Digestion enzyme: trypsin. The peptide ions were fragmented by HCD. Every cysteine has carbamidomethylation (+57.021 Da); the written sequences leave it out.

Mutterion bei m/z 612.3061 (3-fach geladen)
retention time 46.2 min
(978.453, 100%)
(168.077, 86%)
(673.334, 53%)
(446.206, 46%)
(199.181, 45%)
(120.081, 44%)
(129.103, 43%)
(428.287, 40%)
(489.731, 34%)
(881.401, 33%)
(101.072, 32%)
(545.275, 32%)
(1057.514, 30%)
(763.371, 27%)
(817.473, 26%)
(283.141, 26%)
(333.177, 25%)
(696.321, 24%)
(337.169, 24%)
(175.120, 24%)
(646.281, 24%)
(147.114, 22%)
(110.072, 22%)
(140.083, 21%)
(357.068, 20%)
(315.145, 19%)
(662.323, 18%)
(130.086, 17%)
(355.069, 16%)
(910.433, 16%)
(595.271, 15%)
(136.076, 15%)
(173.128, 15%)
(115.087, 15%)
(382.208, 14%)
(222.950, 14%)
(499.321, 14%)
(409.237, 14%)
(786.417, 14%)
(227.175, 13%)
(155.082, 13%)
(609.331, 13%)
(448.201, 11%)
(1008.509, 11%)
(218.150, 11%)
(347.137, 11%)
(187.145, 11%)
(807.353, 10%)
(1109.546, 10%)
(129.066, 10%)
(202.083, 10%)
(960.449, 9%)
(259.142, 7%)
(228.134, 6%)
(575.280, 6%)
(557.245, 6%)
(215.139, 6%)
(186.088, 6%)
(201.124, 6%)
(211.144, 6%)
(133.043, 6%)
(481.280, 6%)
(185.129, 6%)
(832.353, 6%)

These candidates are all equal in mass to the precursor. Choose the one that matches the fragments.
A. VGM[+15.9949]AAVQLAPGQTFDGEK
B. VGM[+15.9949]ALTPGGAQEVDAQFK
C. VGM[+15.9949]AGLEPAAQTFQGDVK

A, sequence VGM[+15.9949]AAVQLAPGQTFDGEK. Tally of matched b and y ions: 12 for A, 2 for B and 2 for C.

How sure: 99%
Peak identities: 101.072 -> imm. Q, 120.081 -> imm. F, 129.103 -> a2+, 130.086 -> y1-NH3+, 147.114 -> y1+, 283.141 -> int(PGQ), 333.177 -> y3+, 347.137 -> int(GM[+15.9949]AA), 382.208 -> b5-CH4SO+, 446.206 -> b5+, 448.201 -> y4+, 481.280 -> b6-CH4SO+, 489.731 -> y9++, 545.275 -> b6+, 595.271 -> y5+, 609.331 -> b7-CH4SO+, 646.281 -> int(PGQTFD), 673.334 -> b7+, 696.321 -> y6+, 786.417 -> b8+, 807.353 -> y7-NH3+, 881.401 -> y8+, 960.449 -> y9-H2O+, 978.453 -> y9+